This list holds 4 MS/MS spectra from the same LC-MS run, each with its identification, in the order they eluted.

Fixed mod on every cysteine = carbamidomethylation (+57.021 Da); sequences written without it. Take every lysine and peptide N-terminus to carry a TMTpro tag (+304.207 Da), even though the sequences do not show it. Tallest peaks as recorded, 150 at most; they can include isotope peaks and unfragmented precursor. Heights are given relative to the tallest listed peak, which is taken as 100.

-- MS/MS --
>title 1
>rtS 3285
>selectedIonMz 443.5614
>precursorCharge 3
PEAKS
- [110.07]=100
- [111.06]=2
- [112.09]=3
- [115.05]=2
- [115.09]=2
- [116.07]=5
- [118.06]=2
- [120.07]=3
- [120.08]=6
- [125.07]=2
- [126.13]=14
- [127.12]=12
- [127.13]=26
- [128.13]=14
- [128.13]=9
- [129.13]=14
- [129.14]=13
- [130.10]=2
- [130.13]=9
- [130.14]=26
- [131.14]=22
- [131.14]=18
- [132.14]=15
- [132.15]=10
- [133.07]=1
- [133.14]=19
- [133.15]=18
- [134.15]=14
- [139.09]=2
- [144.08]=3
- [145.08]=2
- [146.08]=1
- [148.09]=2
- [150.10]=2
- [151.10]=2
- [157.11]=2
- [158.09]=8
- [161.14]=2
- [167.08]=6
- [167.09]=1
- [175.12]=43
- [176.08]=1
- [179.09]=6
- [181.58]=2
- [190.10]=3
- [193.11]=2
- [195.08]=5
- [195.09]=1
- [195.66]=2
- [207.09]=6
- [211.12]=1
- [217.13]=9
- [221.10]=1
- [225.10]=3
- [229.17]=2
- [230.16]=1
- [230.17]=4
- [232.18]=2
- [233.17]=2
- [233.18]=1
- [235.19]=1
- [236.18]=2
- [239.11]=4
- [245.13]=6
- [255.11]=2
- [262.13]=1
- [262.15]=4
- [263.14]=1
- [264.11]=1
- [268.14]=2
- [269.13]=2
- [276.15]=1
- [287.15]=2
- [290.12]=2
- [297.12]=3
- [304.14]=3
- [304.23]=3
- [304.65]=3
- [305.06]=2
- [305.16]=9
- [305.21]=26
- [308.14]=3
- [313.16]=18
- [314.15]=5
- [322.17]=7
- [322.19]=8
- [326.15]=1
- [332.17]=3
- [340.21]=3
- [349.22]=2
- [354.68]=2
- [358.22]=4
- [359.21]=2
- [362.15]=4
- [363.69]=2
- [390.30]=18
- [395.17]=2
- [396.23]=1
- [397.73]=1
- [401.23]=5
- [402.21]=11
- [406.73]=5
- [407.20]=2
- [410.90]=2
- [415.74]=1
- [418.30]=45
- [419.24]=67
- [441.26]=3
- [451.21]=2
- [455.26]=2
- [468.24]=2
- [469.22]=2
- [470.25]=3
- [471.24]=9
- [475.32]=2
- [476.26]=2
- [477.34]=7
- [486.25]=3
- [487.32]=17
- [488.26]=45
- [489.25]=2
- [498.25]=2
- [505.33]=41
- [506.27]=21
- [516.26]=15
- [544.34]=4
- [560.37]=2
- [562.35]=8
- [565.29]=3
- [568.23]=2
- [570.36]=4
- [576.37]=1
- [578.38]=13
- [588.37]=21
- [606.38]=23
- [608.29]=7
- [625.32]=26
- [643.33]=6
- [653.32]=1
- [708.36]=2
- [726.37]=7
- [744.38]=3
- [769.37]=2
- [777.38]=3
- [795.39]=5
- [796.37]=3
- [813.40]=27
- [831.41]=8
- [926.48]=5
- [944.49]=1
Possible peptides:
#1 LSTHS[Phospho]PFR: 99%
Theoretical neutral mass: 1327.6610 Da | Observed mass: 1327.662 Da | Order taken from the database: H4-S5
Interpreted peaks: 110.07 = imm(H), 112.09 = imm(R-NH3), 120.08 = imm(F), 126.13 = reporter ion, 127.12 = reporter ion, 127.13 = reporter ion, 128.13 = reporter ion, 128.13 = reporter ion, 129.13 = reporter ion, 129.14 = reporter ion, 130.13 = reporter ion, 130.14 = reporter ion, 131.14 = reporter ion, 131.14 = reporter ion, 132.14 = reporter ion, 132.15 = reporter ion, 133.14 = reporter ion, 133.15 = reporter ion, 134.15 = reporter ion, 157.11 = y1-H2O, 158.09 = y1-NH3, 175.12 = y1, 211.12 = internal TH-CO, 217.13 = internal PF-CO, 221.10 = internal TH-H2O, 239.11 = internal TH, 245.13 = internal PF, 305.06 = internal HS[Phospho], 305.16 = y2-NH3, 305.21 = whole tag, 308.14 = internal STH-H2O, 313.16 = y5-H3PO4^2+, 322.19 = y2, 326.15 = internal STH, 362.15 = y5^2+, 363.69 = y6-H3PO4^2+, 390.30 = a1, 401.23 = y3-H2O, 402.21 = y3-NH3, 406.73 = b5-H3PO4^2+, 407.20 = y7-H3PO4^2+, 410.90 = precursor-H3PO4^3+, 418.30 = b1, 419.24 = y3, 455.26 = b6-H3PO4^2+, 477.34 = a2, 487.32 = b2-H2O, 488.26 = y4-H3PO4, 505.33 = b2, 568.23 = y4-H2O, 578.38 = a3, 588.37 = b3-H2O, 606.38 = b3, 625.32 = y5-H3PO4, 726.37 = y6-H3PO4, 813.40 = y7-H3PO4

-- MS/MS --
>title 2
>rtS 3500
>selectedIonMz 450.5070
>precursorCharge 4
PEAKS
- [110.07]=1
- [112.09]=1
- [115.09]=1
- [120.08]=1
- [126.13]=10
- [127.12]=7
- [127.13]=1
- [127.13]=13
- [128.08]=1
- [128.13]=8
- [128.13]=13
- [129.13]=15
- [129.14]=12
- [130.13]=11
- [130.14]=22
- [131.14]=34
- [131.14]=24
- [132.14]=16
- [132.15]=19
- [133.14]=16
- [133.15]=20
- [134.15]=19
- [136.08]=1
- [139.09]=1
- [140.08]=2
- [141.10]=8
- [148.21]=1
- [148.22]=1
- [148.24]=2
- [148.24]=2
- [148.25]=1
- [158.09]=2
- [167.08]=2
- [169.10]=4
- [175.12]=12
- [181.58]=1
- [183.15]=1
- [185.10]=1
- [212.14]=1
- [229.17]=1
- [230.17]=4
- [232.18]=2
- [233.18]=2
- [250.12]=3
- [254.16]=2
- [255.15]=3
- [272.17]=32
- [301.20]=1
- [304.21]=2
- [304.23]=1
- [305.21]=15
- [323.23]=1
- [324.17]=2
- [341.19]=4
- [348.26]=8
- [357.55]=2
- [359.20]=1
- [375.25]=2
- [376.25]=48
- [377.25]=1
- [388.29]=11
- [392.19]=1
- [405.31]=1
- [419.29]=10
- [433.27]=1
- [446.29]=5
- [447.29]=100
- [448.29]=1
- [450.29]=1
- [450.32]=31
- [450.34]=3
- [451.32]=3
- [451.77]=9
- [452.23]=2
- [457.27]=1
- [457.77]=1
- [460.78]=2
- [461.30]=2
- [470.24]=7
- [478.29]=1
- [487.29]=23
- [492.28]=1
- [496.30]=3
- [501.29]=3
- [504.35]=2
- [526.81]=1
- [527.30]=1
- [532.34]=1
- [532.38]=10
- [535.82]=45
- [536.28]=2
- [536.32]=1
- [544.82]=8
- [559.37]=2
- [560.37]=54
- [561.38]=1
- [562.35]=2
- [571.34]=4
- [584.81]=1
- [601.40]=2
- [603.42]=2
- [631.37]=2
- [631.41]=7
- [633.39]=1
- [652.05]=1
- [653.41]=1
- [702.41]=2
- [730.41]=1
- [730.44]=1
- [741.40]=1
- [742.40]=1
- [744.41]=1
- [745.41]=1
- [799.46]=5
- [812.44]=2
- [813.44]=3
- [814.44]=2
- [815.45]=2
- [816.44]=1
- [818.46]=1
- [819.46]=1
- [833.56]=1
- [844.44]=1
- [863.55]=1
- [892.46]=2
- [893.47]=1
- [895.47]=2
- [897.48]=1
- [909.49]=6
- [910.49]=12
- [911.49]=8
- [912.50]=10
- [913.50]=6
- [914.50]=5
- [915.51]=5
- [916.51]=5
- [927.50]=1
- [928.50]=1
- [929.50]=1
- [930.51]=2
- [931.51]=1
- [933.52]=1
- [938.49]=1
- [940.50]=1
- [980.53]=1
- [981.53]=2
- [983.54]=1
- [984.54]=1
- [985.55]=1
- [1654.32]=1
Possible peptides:
#1 AALAPAKES[Phospho]PR: 99%
Theoretical neutral mass: 1797.9999 Da | Observed mass: 1797.999 Da | Order taken from the database: A6-S9
Interpreted peaks: 112.09 = imm(R-NH3), 126.13 = reporter ion, 127.12 = reporter ion, 127.13 = reporter ion, 127.13 = reporter ion, 128.13 = reporter ion, 128.13 = reporter ion, 129.13 = reporter ion, 129.14 = reporter ion, 130.13 = reporter ion, 130.14 = reporter ion, 131.14 = reporter ion, 131.14 = reporter ion, 132.14 = reporter ion, 132.15 = reporter ion, 133.14 = reporter ion, 133.15 = reporter ion, 134.15 = reporter ion, 141.10 = internal AP-CO, 158.09 = y1-NH3, 169.10 = internal AP, 175.12 = y1, 254.16 = y2-H2O, 255.15 = y2-NH3, 272.17 = y2, 305.21 = whole tag, 341.19 = y3-H3PO4, 348.26 = a1, 376.25 = b1, 377.25 = b1 isotope, 419.29 = a2, 447.29 = b2, 448.29 = b2 isotope, 470.24 = y4-H3PO4, 487.29 = y6-H3PO4^2+, 504.35 = internal AK, 532.38 = a3, 535.82 = y7-H3PO4^2+, 536.28 = y6^2+, 536.32 = y7-H3PO4^2+ isotope, 560.37 = b3, 561.38 = b3 isotope, 562.35 = internal KE, 571.34 = y8-H3PO4^2+, 584.81 = y7^2+, 601.40 = internal PAK, 603.42 = a4, 631.41 = b4, 633.39 = internal AKE, 730.44 = internal PAKE

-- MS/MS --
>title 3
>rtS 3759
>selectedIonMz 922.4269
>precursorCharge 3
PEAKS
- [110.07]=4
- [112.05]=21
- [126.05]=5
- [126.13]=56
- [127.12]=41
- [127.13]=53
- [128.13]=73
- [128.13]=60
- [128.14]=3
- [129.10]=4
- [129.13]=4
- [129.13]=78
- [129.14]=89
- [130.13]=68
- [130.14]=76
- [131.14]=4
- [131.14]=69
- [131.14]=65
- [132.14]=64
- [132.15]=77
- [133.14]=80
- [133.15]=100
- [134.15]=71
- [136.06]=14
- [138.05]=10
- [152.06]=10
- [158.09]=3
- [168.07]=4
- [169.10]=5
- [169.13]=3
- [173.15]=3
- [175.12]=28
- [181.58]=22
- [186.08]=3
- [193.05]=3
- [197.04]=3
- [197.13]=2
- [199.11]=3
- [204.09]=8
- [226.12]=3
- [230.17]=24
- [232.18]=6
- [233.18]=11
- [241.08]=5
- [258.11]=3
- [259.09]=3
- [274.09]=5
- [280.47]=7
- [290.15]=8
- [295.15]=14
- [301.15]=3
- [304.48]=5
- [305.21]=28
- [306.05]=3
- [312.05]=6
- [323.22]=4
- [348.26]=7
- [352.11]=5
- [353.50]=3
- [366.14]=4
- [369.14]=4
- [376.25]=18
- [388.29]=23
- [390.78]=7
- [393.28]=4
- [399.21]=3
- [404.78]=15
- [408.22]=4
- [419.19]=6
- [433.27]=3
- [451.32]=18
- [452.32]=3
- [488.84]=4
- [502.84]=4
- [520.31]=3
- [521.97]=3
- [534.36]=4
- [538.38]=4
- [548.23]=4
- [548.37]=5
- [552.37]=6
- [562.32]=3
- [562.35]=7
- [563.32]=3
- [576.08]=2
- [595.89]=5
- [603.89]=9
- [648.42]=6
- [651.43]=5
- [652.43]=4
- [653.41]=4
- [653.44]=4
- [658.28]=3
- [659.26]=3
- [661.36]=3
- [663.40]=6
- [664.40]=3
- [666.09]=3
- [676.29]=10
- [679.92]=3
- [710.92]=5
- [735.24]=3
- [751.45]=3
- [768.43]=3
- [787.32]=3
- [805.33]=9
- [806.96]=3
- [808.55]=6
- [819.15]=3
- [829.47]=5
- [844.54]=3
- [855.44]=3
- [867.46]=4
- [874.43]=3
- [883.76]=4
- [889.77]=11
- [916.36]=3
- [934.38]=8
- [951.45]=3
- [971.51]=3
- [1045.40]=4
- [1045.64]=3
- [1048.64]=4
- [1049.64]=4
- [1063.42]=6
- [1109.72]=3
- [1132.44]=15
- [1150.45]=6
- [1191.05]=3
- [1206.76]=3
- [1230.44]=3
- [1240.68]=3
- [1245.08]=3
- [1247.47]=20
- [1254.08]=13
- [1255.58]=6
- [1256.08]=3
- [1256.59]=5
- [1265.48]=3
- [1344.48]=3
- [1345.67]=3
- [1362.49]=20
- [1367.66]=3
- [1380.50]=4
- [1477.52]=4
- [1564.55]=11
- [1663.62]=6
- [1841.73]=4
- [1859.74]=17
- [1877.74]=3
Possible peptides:
#1 AKPVVSDDDS[Phospho]EEEQEEDR: 99%
Theoretical neutral mass: 2764.2573 Da | Observed mass: 2764.259 Da | Order taken from the database: P3-V4
Interpreted peaks: 126.13 = reporter ion, 127.12 = reporter ion, 127.13 = reporter ion, 128.13 = reporter ion, 128.13 = reporter ion, 128.14 = reporter ion, 129.13 = reporter ion, 129.13 = reporter ion, 129.14 = reporter ion, 130.13 = reporter ion, 130.14 = reporter ion, 131.14 = reporter ion, 131.14 = reporter ion, 131.14 = reporter ion, 132.14 = reporter ion, 132.15 = reporter ion, 133.14 = reporter ion, 133.15 = reporter ion, 134.15 = reporter ion, 158.09 = y1-NH3, 175.12 = y1, 290.15 = y2, 305.21 = whole tag, 348.26 = a1, 376.25 = b1, 404.78 = b2^2+, 419.19 = y3, 502.84 = b4^2+, 548.23 = y4, 552.37 = b5^2+, 595.89 = b6^2+, 653.41 = b7^2+, 658.28 = y5-H2O, 659.26 = y5-NH3, 676.29 = y5, 710.92 = b8^2+, 768.43 = b9^2+, 787.32 = y6-H2O, 805.33 = y6, 808.55 = b2, 867.46 = b11-H3PO4^2+, 889.77 = precursor-H3PO4^3+, 916.36 = y7-H2O, 934.38 = y7, 1045.40 = y8-H2O, 1063.42 = y8, 1132.44 = y9-H3PO4, 1247.47 = y10-H3PO4, 1362.49 = y11-H3PO4, 1477.52 = y12-H3PO4, 1564.55 = y13-H3PO4, 1663.62 = y14-H3PO4, 1859.74 = y16-H3PO4

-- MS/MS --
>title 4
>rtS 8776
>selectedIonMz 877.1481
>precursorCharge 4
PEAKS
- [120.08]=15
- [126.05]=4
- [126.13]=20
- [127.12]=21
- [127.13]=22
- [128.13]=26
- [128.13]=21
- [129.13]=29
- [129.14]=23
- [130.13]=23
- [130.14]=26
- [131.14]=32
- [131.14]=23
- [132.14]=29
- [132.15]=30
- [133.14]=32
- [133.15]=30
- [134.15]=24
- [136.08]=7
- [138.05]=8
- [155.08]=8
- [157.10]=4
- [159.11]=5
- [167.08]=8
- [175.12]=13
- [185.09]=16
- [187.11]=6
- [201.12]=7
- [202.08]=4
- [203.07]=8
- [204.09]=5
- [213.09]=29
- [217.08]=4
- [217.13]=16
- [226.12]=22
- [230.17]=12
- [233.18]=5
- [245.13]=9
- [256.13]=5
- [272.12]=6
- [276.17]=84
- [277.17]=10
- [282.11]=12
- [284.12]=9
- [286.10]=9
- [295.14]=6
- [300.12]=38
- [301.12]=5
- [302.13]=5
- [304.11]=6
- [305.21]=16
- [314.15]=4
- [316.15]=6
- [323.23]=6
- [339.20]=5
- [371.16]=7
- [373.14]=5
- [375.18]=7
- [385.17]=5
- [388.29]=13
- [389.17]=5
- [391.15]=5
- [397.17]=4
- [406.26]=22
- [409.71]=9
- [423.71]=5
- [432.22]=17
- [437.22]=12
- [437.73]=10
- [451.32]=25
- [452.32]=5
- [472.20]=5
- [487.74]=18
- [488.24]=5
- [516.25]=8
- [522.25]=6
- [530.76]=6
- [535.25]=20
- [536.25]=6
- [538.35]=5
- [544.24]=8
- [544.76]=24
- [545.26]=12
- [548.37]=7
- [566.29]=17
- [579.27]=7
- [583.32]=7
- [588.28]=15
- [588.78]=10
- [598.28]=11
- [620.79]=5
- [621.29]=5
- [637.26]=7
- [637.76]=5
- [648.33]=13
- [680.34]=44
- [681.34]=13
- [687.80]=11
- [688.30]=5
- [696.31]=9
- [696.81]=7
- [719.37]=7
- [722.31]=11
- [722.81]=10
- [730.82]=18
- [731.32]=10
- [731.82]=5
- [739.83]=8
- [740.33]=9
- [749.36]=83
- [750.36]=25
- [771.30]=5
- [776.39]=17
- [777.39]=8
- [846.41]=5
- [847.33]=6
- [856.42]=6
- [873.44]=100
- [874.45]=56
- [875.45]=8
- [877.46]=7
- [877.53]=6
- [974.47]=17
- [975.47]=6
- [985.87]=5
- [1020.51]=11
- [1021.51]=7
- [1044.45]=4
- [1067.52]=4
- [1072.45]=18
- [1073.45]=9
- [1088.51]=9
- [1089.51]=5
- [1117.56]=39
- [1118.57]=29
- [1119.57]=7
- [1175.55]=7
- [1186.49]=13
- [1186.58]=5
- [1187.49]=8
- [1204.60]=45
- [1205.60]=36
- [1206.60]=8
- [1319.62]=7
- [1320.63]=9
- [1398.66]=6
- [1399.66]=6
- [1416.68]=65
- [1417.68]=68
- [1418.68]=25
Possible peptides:
#1 TCNS[Phospho]PQNSTDSVSDIVPDSPFPGALGSDTR: 99%
Theoretical neutral mass: 3504.5677 Da | Observed mass: 3504.563 Da | Order taken from the database: P5-Q6, S8-V16, G26-D28
Interpreted peaks: 120.08 = imm(F), 126.13 = reporter ion, 127.12 = reporter ion, 127.13 = reporter ion, 128.13 = reporter ion, 128.13 = reporter ion, 129.13 = reporter ion, 129.14 = reporter ion, 130.13 = reporter ion, 130.14 = reporter ion, 131.14 = reporter ion, 131.14 = reporter ion, 132.14 = reporter ion, 132.15 = reporter ion, 133.14 = reporter ion, 133.15 = reporter ion, 134.15 = reporter ion, 155.08 = internal PG, 157.10 = internal SP-CO, 159.11 = internal SV-CO, 167.08 = internal SP-H2O, 175.12 = y1, 185.09 = internal SP, 187.11 = internal SV, 202.08 = internal NS, 203.07 = internal DS, 213.09 = internal PD, 217.08 = internal TD, 217.13 = internal PF-CO, 226.12 = internal PQ, 245.13 = internal PF, 276.17 = y2, 277.17 = y2 isotope, 282.11 = internal PDS-H2O, 284.12 = internal DSV-H2O, 286.10 = internal STD-H2O, 300.12 = internal PDS, 301.12 = internal PDS isotope, 302.13 = internal DSV, 304.11 = internal STD, 305.21 = whole tag, 316.15 = internal SDI, 339.20 = internal PGAL, 389.17 = internal DSVS, 391.15 = internal STDS, 397.17 = internal PDSP, 406.26 = b1, 437.22 = y9^2+, 437.73 = y9^2+ isotope, 535.25 = y5, 536.25 = y5 isotope, 544.24 = internal PDSPF, 566.29 = b2, 583.32 = internal PFPGAL, 648.33 = y6, 680.34 = b3, 681.34 = b3 isotope, 719.37 = y7, 749.36 = b4-H3PO4, 750.36 = b4-H3PO4 isotope, 776.39 = y8, 777.39 = y8 isotope, 846.41 = b5-H3PO4, 847.33 = b4, 856.42 = y9-NH3, 873.44 = y9, 874.45 = y9 isotope, 875.45 = y9 2nd isotope, 974.47 = b6-H3PO4, 975.47 = b6-H3PO4 isotope, 1020.51 = y10, 1021.51 = y10 isotope, 1044.45 = a6, 1072.45 = b6, 1073.45 = b6 isotope, 1088.51 = b7-H3PO4, 1089.51 = b7-H3PO4 isotope, 1117.56 = y11, 1118.57 = y11 isotope, 1119.57 = y11 2nd isotope, 1175.55 = b8-H3PO4, 1186.49 = b7, 1186.58 = y12-H2O, 1187.49 = b7 isotope, 1204.60 = y12, 1205.60 = y12 isotope, 1206.60 = y12 2nd isotope, 1319.62 = y13, 1320.63 = y13 isotope, 1398.66 = y14-H2O, 1399.66 = y14-H2O isotope, 1416.68 = y14, 1417.68 = y14 isotope, 1418.68 = y14 2nd isotope

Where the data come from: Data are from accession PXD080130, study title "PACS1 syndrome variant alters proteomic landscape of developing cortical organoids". In terms of species, the sample is from Homo sapiens. The sample: material: cortical organoids. Peptides were produced with trypsin as the protease. The mass spectrometer used was Orbitrap Fusion Lumos, with HCD as the fragmentation method.